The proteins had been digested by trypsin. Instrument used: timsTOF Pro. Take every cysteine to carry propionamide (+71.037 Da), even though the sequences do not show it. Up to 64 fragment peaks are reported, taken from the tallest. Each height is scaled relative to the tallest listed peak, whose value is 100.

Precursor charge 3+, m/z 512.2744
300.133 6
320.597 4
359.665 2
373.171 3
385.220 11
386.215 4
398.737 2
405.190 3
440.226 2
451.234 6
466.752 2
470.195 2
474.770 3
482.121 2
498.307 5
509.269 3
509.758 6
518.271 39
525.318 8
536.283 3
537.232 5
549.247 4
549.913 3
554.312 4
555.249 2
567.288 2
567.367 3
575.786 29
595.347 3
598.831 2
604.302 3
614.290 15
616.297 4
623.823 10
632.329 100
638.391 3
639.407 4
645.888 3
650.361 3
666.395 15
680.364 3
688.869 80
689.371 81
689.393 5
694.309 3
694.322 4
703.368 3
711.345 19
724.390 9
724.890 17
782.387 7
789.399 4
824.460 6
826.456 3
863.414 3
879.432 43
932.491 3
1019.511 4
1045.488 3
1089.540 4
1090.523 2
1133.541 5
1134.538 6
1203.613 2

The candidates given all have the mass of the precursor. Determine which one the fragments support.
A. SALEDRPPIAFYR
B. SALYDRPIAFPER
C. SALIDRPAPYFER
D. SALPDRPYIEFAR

Candidate C, SALIDRPAPYFER. Matched b and y ion counts: 3 for A, 3 for B, 12 for C and 3 for D.

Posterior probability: 99%
Annotated peaks:
| m/z | ion |
|---|---|
| 632.329 | y10^2+ |
| 689.371 | y11^2+ M+1 |
| 688.869 | y11^2+ |
| 879.432 | y7 |
| 518.271 | y8^2+ |
| 575.786 | y9^2+ |
| 711.345 | y5 |
| 614.290 | y4 |
| 385.220 | int(IDR) |
| 623.823 | y10-NH3^2+ |
| 724.390 | y12^2+ |
| 782.387 | y6 |
| 451.234 | y3 |
| 509.758 | y8-NH3^2+ |
| 1134.538 | y9-NH3 M+1 |
| 824.460 | b8 |
| 1133.541 | y9-NH3 |
| 498.307 | int(LIDR) |
| 537.232 | int(PYFE) |
| 694.322 | y5-NH3 |
| 680.364 | y11-NH3^2+ |
| 509.269 | y8-H2O^2+ |
| 440.226 | y7^2+ |